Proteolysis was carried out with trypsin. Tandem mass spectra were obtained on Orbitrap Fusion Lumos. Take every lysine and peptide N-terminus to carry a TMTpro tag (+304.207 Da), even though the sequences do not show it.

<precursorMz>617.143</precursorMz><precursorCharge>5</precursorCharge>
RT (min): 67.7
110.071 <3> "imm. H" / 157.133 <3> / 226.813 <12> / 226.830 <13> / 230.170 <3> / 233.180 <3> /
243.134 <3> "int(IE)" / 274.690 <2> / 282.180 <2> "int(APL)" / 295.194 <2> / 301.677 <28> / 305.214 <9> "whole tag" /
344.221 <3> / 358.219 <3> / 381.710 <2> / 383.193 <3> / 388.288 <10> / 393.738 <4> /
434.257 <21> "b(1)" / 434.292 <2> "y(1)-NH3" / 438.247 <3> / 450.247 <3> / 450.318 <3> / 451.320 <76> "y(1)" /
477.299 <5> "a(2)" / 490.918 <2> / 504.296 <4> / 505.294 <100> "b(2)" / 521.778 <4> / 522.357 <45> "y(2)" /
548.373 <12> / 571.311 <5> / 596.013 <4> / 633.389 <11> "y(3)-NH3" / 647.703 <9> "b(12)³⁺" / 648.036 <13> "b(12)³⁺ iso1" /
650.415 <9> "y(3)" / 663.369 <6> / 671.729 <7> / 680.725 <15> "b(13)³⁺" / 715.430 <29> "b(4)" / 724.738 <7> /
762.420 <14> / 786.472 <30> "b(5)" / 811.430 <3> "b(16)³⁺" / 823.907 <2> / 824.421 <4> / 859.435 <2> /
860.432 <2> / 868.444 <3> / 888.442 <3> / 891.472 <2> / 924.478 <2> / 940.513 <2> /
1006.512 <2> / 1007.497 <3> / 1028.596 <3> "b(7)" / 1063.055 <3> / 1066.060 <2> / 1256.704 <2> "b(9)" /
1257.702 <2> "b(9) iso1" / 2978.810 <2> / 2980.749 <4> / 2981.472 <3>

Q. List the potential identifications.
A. EAPLAIELDHDKVM(ox)NMQAK
Chance of being right: 85%
Not ruled out: EAPLAIELDHDKVMNM(ox)QAK (prob. 15%)
Same sequence; the site is what is uncertain.

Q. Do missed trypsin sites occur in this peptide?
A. Missed cleavages: 1; C-terminal to K12.

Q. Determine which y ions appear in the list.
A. y1, y2 and y3.

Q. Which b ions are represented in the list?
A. b1, b2, b4, b5, b7, b9, b12, b13 and b16.

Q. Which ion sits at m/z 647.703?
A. The m/z 647.703 peak is b(12)³⁺, meaning the first 12 residues (EAPLAIELDHDK), charge 3+.